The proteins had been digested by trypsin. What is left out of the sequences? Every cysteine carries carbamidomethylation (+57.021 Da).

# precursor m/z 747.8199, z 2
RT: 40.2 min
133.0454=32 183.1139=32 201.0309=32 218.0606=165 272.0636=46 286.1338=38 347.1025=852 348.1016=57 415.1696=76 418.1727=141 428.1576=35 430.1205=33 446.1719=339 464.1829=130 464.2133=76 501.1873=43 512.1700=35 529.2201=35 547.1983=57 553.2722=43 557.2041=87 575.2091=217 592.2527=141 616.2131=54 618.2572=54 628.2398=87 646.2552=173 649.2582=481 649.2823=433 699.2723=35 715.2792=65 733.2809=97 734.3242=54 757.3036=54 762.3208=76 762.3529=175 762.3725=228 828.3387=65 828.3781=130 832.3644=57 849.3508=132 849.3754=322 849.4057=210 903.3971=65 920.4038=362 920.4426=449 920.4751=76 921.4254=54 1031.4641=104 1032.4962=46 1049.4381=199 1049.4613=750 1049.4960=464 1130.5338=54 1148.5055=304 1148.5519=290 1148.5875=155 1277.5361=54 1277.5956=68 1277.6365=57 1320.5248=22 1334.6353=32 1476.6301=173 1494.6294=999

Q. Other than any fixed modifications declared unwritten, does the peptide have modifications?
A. No, none to report.

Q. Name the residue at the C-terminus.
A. The residue is arginine (R).

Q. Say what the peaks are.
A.
m/z 592.2527: y4
m/z 649.2823: y5
m/z 762.3529: y6
m/z 849.3754: y7
m/z 920.4426: y8
m/z 1049.4613: y9
m/z 1148.5519: y10
m/z 1277.5956: y11
m/z 218.0606: b2
m/z 347.1025: b3
m/z 446.1719: b4
m/z 575.2091: b5
m/z 646.2552: b6
m/z 733.2809: b7
m/z 903.3971: b9
m/z 1031.4641: b10
m/z 1320.5248: b12
m/z 832.3644: y7-NH3
m/z 1130.5338: y10-H2O
m/z 428.1576: b4-H2O
m/z 557.2041: b5-H2O
m/z 628.2398: b6-H2O
m/z 715.2792: b7-H2O
m/z 133.0454: a1
m/z 618.2572: a6
m/z 1494.6294: p

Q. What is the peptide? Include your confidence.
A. CGEVEASLGQCER - secure, 99%

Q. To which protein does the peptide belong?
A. Endophilin-B1 (D915_008330, A0A4E0QZU2), residues 115 to 127.

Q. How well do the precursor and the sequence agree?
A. Using the theoretical m/z of 747.8192, one obtains an error of +0.9 ppm.

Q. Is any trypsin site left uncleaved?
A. Zero.

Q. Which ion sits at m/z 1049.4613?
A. At m/z 1049.4613 the ion is y9, which denotes the last 9 residues (EASLGQCER), charge 1+.